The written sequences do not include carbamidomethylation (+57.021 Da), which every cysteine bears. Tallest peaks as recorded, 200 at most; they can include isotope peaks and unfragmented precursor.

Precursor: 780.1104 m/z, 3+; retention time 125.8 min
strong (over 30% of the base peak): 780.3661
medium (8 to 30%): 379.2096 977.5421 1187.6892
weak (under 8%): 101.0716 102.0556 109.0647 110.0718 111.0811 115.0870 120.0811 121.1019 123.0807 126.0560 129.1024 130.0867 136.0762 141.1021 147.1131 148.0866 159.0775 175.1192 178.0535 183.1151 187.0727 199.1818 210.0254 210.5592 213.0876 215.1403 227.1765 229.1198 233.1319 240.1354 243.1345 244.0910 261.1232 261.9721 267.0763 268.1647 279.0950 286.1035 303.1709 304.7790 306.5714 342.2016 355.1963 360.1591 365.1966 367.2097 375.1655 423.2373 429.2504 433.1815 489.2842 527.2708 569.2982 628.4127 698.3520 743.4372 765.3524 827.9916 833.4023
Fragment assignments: 175.1192: y1 | 628.4127: y5 | 743.4372: y6 | 977.5421: y8 | 489.2842: y8²⁺ | 1187.6892: y10 | 827.9916: y14²⁺ | 227.1765: b2 | 342.2016: b3 | 199.1818: a2 | 159.0775: int(DA-CO) | 187.0727: int(DA) | 213.0876: int(DP) | 215.1403: int(EI-CO) | 229.1198: int(LD) | 243.1345: int(EI) | 244.0910: int(DAG) | 355.1963: int(PKE) | 102.0556: immonium E | 110.0718: immonium H
Call: LLDAGVDPKEIPLPHDLLLNR
Estimated confidence: 90%
PTMs: none
Precursor mass error: +1.6 ppm
Share of listed intensity explained: 24%
Bond coverage: 8 of 20
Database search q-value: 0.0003
Neutral mass: 2337.309 Da
Residues the ladder does not order: A4-D7, P8-I11, P12-L13, P14-H15, L17-N20

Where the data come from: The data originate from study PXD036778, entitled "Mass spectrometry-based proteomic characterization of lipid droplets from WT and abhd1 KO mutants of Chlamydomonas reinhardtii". Organism: Chlamydomonas reinhardtii. Enzymatic digestion was performed using trypsin. Instrument used: Q Exactive HF.